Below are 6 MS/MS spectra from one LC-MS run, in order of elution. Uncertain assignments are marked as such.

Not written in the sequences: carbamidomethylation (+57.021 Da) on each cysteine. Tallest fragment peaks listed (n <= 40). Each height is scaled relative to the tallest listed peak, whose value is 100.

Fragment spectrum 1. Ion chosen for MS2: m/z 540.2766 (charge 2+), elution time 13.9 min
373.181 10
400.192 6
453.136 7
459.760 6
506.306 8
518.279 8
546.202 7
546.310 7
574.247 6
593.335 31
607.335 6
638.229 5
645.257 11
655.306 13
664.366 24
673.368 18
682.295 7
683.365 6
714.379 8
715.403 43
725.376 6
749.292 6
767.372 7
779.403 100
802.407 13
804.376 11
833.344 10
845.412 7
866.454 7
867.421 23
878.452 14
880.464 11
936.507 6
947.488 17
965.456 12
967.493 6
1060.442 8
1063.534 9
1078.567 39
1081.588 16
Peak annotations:
* 506.306 = y4
* 593.335 = y5
* 664.366 = y6
* 779.403 = y7
* 878.452 = y8
* 574.247 = b7
* 715.403 = y7-CH4SO
* 947.488 = y9-H2O
* 655.306 = b8-H2O
Interpretation: GGSVDASVM[Oxidation]LK (99%)
Mods: oxidation on M9
Molecular formula: C44H78N12O17S
Backbone bonds with an ion: 5 of 10

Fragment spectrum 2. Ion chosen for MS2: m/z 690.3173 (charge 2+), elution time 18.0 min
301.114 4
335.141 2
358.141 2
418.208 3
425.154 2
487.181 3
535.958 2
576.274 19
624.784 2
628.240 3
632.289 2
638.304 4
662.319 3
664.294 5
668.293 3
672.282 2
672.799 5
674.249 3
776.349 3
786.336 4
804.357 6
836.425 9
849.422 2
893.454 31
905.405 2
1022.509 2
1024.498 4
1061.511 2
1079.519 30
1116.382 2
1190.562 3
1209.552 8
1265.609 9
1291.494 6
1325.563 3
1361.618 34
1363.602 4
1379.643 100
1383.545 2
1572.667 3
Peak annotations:
* 418.208 = y4
* 576.274 = y6
* 836.425 = y8
* 893.454 = y9
* 1022.509 = y10
* 1079.519 = y11
* 1265.609 = y13
* 301.114 = b3
* 358.141 = b4
* 487.181 = b5
* 804.357 = b8
* 1061.511 = y11-H2O
* 1190.562 = y12-H2O
* 624.784 = y13-NH3(2+)
* 674.249 = b7-NH3
* 786.336 = b8-H2O
Interpretation: NGEGEGFLGTGADR (90%)
Mods: none
Molecular formula: C56H86N18O23
Backbone bonds with an ion: 7 of 13

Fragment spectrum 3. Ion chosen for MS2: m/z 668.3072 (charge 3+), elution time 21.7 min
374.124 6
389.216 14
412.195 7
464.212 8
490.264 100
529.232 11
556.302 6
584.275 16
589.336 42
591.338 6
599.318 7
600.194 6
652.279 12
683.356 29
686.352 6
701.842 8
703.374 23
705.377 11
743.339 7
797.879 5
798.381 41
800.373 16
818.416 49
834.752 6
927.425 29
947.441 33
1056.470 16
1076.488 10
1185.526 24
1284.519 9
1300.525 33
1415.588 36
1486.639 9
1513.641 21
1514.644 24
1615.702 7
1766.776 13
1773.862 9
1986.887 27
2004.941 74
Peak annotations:
* 389.216 = y3
* 490.264 = y4
* 589.336 = y5
* 703.374 = y6
* 818.416 = y7
* 947.441 = y8
* 1076.488 = y9
* 1766.776 = y15
* 584.275 = b5
* 683.356 = b6
* 798.381 = b7
* 927.425 = b8
* 464.212 = b8(2+)
* 1056.470 = b9
* 1185.526 = b10
* 1300.525 = b11
* 1513.641 = b13
* 686.352 = y6-NH3
* 652.279 = y11-NH3(2+)
* 374.124 = internal DEE
* 1514.644 = b13 M+1
Interpretation: VHFAEVDEEEDNVTVDR (99%)
Mods: none
Molecular formula: C84H127N23O34
Backbone bonds with an ion: 11 of 16

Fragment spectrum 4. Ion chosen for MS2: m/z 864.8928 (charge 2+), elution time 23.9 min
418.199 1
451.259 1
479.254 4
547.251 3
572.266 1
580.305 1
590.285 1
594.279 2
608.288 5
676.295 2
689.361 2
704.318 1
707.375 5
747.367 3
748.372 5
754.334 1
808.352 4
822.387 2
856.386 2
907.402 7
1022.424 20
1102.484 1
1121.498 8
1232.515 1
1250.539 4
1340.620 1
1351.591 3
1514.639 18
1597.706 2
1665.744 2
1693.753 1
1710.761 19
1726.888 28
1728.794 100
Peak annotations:
* 418.199 = y3
* 547.251 = y4
* 747.367 = y6
* 907.402 = y7
* 1022.424 = y8
* 1121.498 = y9
* 1250.539 = y10
* 1351.591 = y11
* 676.295 = y11(2+)
* 1514.639 = y12
* 808.352 = y13(2+)
* 479.254 = b4
* 608.288 = b5
* 707.375 = b6
* 822.387 = b7
* 1232.515 = y10-H2O
* 1597.706 = y13-H2O
* 590.285 = b5-H2O
* 689.361 = b6-H2O
* 451.259 = a4
* 580.305 = a5
* 856.386 = parent-NH3(2+)
* 1728.794 = parent
Interpretation: ITYTEVDCSLEENR (99%)
Mods: only the fixed ones
Molecular formula: C71H113N19O29S
Backbone bonds with an ion: 10 of 13

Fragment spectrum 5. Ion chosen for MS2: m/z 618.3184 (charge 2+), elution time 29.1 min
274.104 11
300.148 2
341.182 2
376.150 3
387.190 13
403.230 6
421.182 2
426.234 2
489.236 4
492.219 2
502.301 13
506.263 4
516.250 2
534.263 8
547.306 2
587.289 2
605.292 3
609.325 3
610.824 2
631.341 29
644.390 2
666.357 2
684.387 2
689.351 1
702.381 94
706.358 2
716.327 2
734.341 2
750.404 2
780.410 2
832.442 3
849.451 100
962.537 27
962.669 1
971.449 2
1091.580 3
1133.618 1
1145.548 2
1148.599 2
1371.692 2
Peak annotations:
* 403.230 = y3
* 502.301 = y4
* 631.341 = y5
* 702.381 = y6
* 849.451 = y7
* 962.537 = y8
* 1091.580 = y9
* 1148.599 = y10
* 274.104 = b3
* 387.190 = b4
* 534.263 = b5
* 605.292 = b6
* 734.341 = b7
* 516.250 = b5-H2O
* 587.289 = b6-H2O
* 716.327 = b7-H2O
* 506.263 = a5
Interpretation: SGELFAEVEVR (99%)
Mods: none
Molecular formula: C54H86N14O19
Backbone bonds with an ion: 8 of 10

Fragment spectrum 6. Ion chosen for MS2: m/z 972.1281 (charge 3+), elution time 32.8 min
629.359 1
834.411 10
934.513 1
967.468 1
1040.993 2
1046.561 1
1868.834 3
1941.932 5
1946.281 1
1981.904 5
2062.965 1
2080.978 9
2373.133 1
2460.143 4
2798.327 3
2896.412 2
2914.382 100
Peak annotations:
* 834.411 = y7
* 1046.561 = y9
* 2373.133 = y21
* 2460.143 = y22
* 1868.834 = b17
* 1981.904 = b18
* 2080.978 = b19
* 1040.993 = b19(2+)
* 2062.965 = b19-H2O
* 2914.382 = parent
Interpretation: DPLESDENQGNTKDDPILVPSFNDVR (60%)

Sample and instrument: The biological source of the sample is Phytophthora nicotianae. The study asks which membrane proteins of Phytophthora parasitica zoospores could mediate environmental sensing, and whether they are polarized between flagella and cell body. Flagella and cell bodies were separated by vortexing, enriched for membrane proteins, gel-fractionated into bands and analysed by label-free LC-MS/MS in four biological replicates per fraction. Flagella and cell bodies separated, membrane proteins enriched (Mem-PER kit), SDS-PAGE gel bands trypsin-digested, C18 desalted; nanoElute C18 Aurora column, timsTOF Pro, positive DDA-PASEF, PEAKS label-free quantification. Proteolysis: trypsin. Acquired on timsTOF Pro.